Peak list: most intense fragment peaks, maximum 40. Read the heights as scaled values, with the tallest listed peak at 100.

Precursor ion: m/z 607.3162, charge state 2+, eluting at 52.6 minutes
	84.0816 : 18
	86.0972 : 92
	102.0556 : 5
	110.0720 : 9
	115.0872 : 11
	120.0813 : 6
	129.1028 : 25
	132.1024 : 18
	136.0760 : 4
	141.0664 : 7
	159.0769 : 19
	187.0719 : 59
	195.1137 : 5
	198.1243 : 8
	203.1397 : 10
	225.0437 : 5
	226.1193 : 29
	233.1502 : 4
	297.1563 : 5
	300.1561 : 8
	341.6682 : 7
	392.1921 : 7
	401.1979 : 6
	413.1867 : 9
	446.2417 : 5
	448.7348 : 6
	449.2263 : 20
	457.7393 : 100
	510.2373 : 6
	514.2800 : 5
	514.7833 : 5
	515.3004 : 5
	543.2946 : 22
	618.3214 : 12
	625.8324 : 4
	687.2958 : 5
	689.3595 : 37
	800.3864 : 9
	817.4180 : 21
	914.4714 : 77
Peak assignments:
132.1024 y1
233.1502 y2
618.3214 y5
689.3595 y6
817.4180 y7
914.4714 y8
457.7393 y8^2
514.2800 y9^2
187.0719 b2
300.1561 b3
800.3864 y7-NH3
448.7348 y8-H2O^2
449.2263 y8-NH3^2
159.0769 a2
198.1243 internal PQ-CO
226.1193 internal PQ
297.1563 internal PQA
86.0972 imm. L/I
102.0556 imm. E
514.7833 y9^2 M+1
First choice: GELPQANRDTL
ID confidence: high
Runners-up: none close
PTMs: none; Formula: C50H84N16O19; Calculated monoisotopic mass: 1212.6099 Da; Mass error: +6.6 ppm; Share of listed intensity explained: 75%; Cleavages seen: 7 of 10; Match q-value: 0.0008; Protein match: Rac GTPase-activating protein 1 (RACGAP1, Q9H0H5); Protein's organism: Homo sapiens

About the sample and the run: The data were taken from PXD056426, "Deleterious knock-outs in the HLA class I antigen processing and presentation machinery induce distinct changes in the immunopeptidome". Species sampled: Homo sapiens. Recorded for this sample: strain: HAP1; material: cultured cells; extract: HLA class I immunopeptides (W6/32 immunoprecipitation). Protease treatment was omitted before the peptides were measured. Tandem mass spectra were obtained on Q Exactive HF by means of HCD fragmentation.